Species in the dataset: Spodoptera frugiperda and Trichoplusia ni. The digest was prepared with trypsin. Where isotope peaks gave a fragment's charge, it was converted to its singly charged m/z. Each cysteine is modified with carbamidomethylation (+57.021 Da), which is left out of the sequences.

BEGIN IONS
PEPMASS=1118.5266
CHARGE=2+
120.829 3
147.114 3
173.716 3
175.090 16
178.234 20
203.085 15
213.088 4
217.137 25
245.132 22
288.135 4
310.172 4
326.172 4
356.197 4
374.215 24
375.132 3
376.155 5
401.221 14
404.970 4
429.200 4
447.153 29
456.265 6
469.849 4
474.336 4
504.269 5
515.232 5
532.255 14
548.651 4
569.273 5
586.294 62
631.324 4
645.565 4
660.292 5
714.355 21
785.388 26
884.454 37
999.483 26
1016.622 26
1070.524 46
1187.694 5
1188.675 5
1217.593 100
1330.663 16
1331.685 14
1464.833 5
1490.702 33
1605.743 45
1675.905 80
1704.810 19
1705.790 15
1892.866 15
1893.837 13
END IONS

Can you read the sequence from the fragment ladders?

The precursor sits at m/z 1118.5266 with charge 2+, so the neutral mass is 2235.039 Da.

y ions: C-terminus first, starting mass water plus a proton (19.018):
y? 374.215: +355.197 = a gap, not read here
y? 586.294: +212.079 = a gap consistent with D + P
y? 714.355: +128.061 = Q
y? 785.388: +71.033 = A
y? 884.454: +99.066 = V
y? 999.483: +115.029 = D
y? 1070.524: +71.041 = A
y? 1217.593: +147.069 = F
y? 1330.663: +113.070 = L/I
y? 1490.702: +160.039 = C(+57.02)
y? 1605.743: +115.041 = D
y? 1704.810: +99.067 = V
y? 1892.866: +188.056 = a gap consistent with G + M
Last y -> MH+ (whole peptide): 343.18 = a gap, not read here

b ions read from the N-terminal end; the starting point is a proton (1.007):
b2 245.132: +244.125 = a gap consistent with F + P, or L/I + M
b? 401.221: +156.089 = a gap consistent with R, or G + V
b? 532.255: +131.034 = M
b? 631.324: +99.069 = V

Given the precursor mass, the b ion at 245.132 and the y ion at 1892.866 break bonds that are 99.06 apart: V
Given the precursor mass, the b ion at 401.221 and the y ion at 1892.866 break bonds that are 57.03 apart: G

Putting the steps together: [244.125 Da]VGMVDCLFADVAQ[212.079 Da][355.197 Da]. This is not a full sequence. L is written for L/I.

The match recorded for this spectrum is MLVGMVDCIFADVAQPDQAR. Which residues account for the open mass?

ML accounts for the 244.125 gap (calc. 244.125).
PD accounts for the 212.079 gap (calc. 212.080).
QAR accounts for the 355.197 gap (calc. 355.197).
Total: 2235.049 Da calculated, 2235.039 Da from the precursor.

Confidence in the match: 99%
Peaks accounted for:
ion	m/z
y3	374.215
y5	586.294
y6	714.355
y7	785.388
y8	884.454
y9	999.483
y10	1070.524
y11	1217.593
y12	1330.663
y13	1490.702
y14	1605.743
y15	1704.810
y17	1892.866
b2	245.132
b4	401.221
b5	532.255
b6	631.324
y5-17	569.273
a2	217.137
a5	504.269
int. PD	213.088
int. VGM	288.135
int. VDC	375.132